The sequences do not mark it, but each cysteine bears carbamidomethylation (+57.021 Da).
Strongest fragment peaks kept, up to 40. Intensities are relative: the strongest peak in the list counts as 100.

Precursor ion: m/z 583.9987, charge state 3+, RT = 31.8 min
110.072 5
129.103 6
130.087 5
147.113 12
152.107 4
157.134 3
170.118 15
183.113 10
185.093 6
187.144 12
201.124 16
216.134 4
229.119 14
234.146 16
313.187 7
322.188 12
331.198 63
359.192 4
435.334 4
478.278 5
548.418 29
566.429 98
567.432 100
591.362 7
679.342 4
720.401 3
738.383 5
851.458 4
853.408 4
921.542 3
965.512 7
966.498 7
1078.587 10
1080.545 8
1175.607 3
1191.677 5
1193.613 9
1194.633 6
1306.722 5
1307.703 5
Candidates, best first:
  LDSGK[+86.0368]ELHINLIPSK, probability 80%
  anything else, probability 20%
Peaks accounted for:
110.072 5 immonium H
129.103 6 y1-H2O
130.087 5 y1-NH3
147.113 12 y1
152.107 4 ?
157.134 3 ?
170.118 15 ?
183.113 10 ?
185.093 6 ?
187.144 12 ?
201.124 16 a2
216.134 4 y2-H2O
229.119 14 b2
234.146 16 y2
313.187 7 y3-H2O
322.188 12 ?
331.198 63 y3
359.192 4 int SGK[+86.0368]
435.334 4 ?
478.278 5 int LHIN
548.418 29 ?
566.429 98 ?
567.432 100 ?
591.362 7 ?
679.342 4 ?
720.401 3 ?
738.383 5 ?
851.458 4 ?
853.408 4 ?
921.542 3 y8
965.512 7 ?
966.498 7 b8
1078.587 10 ?
1080.545 8 ?
1175.607 3 b10-H2O
1191.677 5 ?
1193.613 9 b10
1194.633 6 ?
1306.722 5 b11
1307.703 5 ?

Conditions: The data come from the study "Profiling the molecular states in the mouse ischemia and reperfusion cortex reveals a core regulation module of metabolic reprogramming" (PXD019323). This sample is of Mus musculus origin. The peptides come from proteins digested with trypsin. Instrument used: Q Exactive Plus. Fragmentation used: HCD.